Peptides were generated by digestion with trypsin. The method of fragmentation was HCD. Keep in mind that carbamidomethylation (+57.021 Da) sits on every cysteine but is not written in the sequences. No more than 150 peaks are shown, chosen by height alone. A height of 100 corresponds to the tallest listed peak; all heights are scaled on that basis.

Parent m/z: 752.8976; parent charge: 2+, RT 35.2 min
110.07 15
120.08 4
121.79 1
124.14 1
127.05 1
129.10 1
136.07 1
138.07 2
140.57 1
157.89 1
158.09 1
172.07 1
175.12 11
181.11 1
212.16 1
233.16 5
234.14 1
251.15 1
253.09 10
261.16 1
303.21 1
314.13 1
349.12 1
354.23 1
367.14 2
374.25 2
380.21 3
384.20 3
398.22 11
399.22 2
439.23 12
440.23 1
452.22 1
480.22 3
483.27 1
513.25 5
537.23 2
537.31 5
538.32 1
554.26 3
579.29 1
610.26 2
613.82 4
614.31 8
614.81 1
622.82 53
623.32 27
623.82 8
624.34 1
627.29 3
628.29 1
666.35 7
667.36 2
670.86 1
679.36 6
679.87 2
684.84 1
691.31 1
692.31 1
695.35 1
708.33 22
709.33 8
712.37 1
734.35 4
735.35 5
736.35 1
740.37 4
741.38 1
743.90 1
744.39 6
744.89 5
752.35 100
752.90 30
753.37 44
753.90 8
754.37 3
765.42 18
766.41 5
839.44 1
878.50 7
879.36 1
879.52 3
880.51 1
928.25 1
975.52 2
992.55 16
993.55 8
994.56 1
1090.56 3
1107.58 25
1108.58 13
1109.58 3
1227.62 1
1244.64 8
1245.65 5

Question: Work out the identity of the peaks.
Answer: y_10²⁺ (622.82), p²⁺ (752.90), y_10²⁺ 13C (623.32), y_9 (1107.58), y_6 (765.42), y_8 (992.55), H immonium (110.07), y_9 13C (1108.58), y_1 (175.12), b_3 (398.22), int(HD) (253.09), y_10²⁺ 13C2 (623.82), y_10 (1244.64), y_8 13C (993.55), y_10-NH3²⁺ (614.31), y_5 (666.35), y_7 (878.50), y_11²⁺ (679.36), p-NH3²⁺ (744.39), a_2 (233.16), y_4 (537.31), b_4 (513.25), p-NH3²⁺ 13C (744.89), y_10 13C (1245.65), y_10-H2O²⁺ (613.82), b_6 (740.37), F immonium (120.08), y_9 13C2 (1109.58), b_5 (627.29), b_3-H2O (380.21), y_9-NH3 (1090.56), int(LHDN) (480.22), int(HDN) (367.14), b_5-NH3 (610.26), y_8-NH3 (975.52), b_3 13C (399.22), y_11²⁺ 13C (679.87), y_5 13C (667.36), y_3 (374.25), b_6 13C (741.38), int(LH) (251.15), p-H2O²⁺ (743.90), y_10-NH3 (1227.62), y_8 13C2 (994.56), y_2 (303.21), a_6 (712.37), b_5 13C (628.29), b_2 (261.16), y_10-NH3²⁺ 13C (614.81), y_4 13C (538.32), y_11-NH3²⁺ (670.86), b_7 (839.44), y_1-NH3 (158.09), Y immonium (136.07)

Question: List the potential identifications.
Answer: {"FLHDNIVEYAKR": 0.99}

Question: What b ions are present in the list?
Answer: b2, b3, b4, b5, b6 and b7.

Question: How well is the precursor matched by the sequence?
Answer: The m/z should be 752.8990 in theory, so the error is -1.8 ppm.

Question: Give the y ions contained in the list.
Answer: y1, y2, y3, y4, y5, y6, y7, y8, y9, y10 and y11.

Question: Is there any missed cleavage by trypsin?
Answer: The missed-cleavage count is 1, with no cut after K11.